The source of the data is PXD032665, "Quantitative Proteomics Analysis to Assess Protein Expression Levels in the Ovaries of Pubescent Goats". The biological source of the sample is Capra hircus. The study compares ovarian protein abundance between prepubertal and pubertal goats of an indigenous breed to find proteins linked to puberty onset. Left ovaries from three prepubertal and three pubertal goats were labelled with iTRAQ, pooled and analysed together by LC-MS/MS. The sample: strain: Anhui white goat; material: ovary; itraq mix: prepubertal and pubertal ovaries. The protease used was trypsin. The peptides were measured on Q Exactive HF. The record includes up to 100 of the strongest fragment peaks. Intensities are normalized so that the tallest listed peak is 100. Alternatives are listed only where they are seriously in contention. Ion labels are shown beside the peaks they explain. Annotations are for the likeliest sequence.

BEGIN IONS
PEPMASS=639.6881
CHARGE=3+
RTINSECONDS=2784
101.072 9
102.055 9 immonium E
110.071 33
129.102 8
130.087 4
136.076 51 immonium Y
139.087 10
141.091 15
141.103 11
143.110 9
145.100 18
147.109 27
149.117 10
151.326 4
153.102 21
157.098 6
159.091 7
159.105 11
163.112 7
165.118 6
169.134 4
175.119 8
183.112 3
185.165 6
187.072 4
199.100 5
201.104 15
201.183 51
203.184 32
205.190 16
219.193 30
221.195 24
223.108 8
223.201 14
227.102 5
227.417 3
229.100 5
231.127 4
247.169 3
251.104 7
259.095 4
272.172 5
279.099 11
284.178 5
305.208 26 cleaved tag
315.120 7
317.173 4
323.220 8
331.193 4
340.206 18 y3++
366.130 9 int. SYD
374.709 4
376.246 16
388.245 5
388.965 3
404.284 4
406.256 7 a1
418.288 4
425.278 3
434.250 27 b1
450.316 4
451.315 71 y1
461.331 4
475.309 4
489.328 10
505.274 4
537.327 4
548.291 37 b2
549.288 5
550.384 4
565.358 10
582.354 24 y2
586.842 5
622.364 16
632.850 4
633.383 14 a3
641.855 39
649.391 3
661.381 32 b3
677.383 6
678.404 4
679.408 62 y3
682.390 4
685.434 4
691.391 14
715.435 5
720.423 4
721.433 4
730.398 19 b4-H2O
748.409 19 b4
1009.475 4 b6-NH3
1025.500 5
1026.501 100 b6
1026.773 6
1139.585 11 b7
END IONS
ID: [iTRAQ8plex]-ENLSYDLVPMK[iTRAQ8plex]
Reliability: secure
Formula: C72[13C]14H141N19[15N]2O25S | Precursor error: -5.9 ppm | Explained intensity: 43% | Bonds covered: 9 of 10 | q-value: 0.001 | Order not shown by the fragments: Y5-D6